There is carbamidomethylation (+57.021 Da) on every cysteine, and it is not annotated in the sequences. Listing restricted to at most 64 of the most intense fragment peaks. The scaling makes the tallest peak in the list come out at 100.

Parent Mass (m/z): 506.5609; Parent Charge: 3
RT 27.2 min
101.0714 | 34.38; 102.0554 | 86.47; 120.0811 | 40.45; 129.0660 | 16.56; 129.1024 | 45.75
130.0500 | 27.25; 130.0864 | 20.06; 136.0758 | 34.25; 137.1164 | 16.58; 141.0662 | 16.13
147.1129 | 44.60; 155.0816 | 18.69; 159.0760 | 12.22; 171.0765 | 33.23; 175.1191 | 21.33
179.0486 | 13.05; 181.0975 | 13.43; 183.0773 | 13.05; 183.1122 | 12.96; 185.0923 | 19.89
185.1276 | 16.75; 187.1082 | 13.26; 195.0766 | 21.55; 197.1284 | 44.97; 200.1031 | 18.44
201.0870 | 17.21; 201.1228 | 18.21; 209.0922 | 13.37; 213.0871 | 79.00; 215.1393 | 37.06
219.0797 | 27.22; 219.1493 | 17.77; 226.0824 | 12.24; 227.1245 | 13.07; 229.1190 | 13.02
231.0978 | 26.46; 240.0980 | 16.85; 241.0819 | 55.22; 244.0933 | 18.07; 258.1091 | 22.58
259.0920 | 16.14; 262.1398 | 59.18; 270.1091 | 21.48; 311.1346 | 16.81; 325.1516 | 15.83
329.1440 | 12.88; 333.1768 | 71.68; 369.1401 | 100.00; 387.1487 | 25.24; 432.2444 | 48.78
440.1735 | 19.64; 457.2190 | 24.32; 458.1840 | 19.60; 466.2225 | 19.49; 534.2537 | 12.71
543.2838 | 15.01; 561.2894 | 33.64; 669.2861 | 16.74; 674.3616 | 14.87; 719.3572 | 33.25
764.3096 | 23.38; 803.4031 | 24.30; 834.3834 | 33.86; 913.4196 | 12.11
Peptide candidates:
* EEQAEPDGTEVADK	99%
Modified residues: none
Mass error: +5.2 ppm
Bonds covered: 11 of 13
Peak labels:
101.0714	imm Q
102.0554	a1
129.1024	y1-H2O
130.0864	y1-NH3
141.0662	int GT-H2O
147.1129	y1
159.0760	int GT
183.0773	int AE-H2O
185.0923	int PD-CO
200.1031	int QA
201.0870	int AE
201.1228	int EV-CO
213.0871	int PD
229.1190	int EV
231.0978	a2
240.0980	int EQ-H2O
241.0819	b2-H2O
258.1091	int EQ
259.0920	b2
262.1398	y2
270.1091	int PDG
311.1346	int EQA-H2O
329.1440	int EQA
333.1768	y3
369.1401	b3-H2O
387.1487	b3
432.2444	y4
440.1735	b4-H2O
457.2190	y9-H2O 2+
458.1840	b4
466.2225	y9 2+
561.2894	y5
719.3572	y7
834.3834	y8
913.4196	y9-H2O

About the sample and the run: The sample was taken from Homo sapiens. Conditions of this sample: material: breast tumour tissue (FFPE) spiked with super-SILAC mix. The digesting enzyme was trypsin. The experiment used HCD for fragmentation.